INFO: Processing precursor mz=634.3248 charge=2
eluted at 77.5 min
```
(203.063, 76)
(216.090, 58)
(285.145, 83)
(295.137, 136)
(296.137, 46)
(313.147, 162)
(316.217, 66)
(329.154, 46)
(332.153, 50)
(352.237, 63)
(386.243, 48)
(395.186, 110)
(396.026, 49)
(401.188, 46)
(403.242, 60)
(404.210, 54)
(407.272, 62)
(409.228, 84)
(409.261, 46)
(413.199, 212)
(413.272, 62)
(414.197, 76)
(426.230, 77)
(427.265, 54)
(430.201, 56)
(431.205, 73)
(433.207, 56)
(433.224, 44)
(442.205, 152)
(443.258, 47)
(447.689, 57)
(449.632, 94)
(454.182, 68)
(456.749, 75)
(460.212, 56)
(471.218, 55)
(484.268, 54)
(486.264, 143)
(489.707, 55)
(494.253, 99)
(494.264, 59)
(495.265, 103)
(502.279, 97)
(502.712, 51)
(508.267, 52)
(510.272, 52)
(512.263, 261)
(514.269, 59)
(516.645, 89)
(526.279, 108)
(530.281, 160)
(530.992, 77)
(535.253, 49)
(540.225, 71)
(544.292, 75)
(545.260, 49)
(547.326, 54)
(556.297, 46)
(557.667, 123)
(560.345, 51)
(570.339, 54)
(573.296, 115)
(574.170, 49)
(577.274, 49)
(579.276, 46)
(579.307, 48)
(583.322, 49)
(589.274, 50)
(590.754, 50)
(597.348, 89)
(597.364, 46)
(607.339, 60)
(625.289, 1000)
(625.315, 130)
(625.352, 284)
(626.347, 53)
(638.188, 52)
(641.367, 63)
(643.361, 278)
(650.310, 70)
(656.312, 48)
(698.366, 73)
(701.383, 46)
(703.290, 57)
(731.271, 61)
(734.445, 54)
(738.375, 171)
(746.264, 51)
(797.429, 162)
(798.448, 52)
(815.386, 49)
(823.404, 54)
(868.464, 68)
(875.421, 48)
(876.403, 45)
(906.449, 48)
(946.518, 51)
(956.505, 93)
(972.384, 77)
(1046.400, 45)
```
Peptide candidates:
#1 ETVTVLPGASFF (likely)
Measured neutral mass: 1266.635 Da
Peaks accounted for: 313.147 y2, 413.199 b4-H2O, 413.272 int. VTVL, 431.205 b4, 460.212 int. PGASF, 471.218 y4, 502.279 a5, 512.263 b5-H2O, 530.281 b5, 625.289 y6, 625.315 precursor-H2O++, 625.352 b6-H2O, 643.361 b6, 738.375 y7, 797.429 b8, 868.464 b9

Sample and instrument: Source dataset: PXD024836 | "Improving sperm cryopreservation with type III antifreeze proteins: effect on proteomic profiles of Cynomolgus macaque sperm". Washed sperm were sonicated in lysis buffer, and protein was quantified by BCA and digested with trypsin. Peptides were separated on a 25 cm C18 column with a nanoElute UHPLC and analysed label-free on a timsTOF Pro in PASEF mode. Sample details: organism: Macaca fascicularis; material: sperm. Proteolysis: trypsin. For these measurements the instrument was timsTOF Pro.